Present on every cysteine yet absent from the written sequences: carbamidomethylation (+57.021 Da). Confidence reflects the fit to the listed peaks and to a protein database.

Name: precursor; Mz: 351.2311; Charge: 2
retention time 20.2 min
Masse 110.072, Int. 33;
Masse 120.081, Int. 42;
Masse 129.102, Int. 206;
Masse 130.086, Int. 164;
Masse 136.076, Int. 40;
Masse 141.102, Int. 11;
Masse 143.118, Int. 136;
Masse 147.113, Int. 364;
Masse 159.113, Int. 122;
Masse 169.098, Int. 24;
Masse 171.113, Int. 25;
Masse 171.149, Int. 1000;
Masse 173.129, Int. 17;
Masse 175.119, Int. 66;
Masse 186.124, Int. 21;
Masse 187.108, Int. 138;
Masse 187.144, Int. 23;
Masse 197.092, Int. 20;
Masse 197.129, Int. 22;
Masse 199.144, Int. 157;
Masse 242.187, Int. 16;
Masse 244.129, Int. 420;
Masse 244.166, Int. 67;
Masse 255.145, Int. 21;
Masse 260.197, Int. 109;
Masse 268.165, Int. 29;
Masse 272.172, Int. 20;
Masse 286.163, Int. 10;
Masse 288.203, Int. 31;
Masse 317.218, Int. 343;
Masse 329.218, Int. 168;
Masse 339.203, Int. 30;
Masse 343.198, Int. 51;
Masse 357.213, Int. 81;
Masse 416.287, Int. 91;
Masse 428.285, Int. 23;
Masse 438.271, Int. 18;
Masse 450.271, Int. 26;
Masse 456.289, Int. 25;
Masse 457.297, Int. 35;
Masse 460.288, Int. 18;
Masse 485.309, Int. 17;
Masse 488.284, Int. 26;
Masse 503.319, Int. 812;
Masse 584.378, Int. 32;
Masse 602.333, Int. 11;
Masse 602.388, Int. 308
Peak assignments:
147.113 y1
260.197 y2
317.218 y3
416.287 y4
503.319 y5
602.388 y6
199.144 b2
129.102 y1-H2O
130.086 y1-NH3
242.187 y2-H2O
485.309 y5-H2O
584.378 y6-H2O
268.165 b3-H2O
171.149 a2
143.118 GI-CO internal
159.113 VS-CO internal
169.098 VS-H2O internal
171.113 GI internal
187.108 VS internal
244.129 SVG internal
343.198 VSVG internal
357.213 SVGI internal
Likeliest peptide: VVSVGIK
Match confidence: 99%
Intensity explained: 85%; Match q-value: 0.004; Protein match: Collagen alpha-1(VI) chain (COL6A1, P12109); Observed mass: 700.448 Da; Order taken from the database: none

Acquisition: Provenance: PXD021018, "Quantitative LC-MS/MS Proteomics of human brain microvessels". Organism(s): Homo sapiens. Brain microvessel protein solubilised with sodium deoxycholate, FASP digestion with Lys-C and trypsin, C18 desalting; 180 min reversed-phase gradient on UltiMate 3000 nanoLC coupled to Q Exactive HF, positive mode data-dependent acquisition. Experimental condition: material: brain microvessels; extract: tryptic peptides (FASP). Digestion protease: trypsin. Instrument = Q Exactive HF; fragmentation = HCD.